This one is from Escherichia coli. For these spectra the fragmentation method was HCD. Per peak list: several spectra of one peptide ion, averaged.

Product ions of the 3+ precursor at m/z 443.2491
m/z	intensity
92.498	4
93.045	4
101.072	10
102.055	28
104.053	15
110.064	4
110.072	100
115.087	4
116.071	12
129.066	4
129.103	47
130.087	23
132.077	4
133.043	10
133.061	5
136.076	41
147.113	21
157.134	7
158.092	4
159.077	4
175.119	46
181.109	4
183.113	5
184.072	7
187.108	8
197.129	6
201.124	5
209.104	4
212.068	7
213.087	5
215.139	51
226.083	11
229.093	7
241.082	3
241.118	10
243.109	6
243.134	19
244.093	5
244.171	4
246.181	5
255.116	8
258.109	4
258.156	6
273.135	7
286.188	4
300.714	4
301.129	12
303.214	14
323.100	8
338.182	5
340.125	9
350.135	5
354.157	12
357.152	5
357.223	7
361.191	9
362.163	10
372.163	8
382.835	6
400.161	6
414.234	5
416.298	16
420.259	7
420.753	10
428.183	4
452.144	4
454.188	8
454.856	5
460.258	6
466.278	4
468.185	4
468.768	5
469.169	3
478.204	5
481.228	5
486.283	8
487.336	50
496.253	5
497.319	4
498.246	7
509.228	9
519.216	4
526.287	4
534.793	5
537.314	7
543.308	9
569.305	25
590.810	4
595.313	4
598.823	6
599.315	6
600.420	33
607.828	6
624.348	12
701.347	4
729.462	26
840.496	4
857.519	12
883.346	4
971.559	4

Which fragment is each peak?
175.12 (y1+) | 303.21 (y2+) | 416.30 (y3+) | 487.34 (y4+) | 244.17 (y4++) | 600.42 (y5+) | 300.71 (y5++) | 729.46 (y6+) | 857.52 (y7+) | 971.56 (y8+) | 486.28 (y8++) | 543.31 (y9++) | 607.83 (y10++) | 243.13 (b2+) | 158.09 (y1-NH3+) | 286.19 (y2-NH3+) | 840.50 (y7-NH3+) | 420.26 (y7-H2O++) | 420.75 (y7-NH3++) | 534.79 (y9-NH3++) | 598.82 (y10-H2O++) | 599.32 (y10-NH3++) | 215.14 (a2+) | 357.15 (internal NNQ) | 101.07 (imm Q) | 102.06 (imm E)

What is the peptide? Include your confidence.
LENNQEIALKR, probability 99%

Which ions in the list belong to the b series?
b2.

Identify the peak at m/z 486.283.
The peak at m/z 486.283 belongs to y8++, i.e. the last 8 residues (NQEIALKR), charge 2+.

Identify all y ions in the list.
y1, y2, y3, y4, y5, y6, y7, y8, y9 and y10.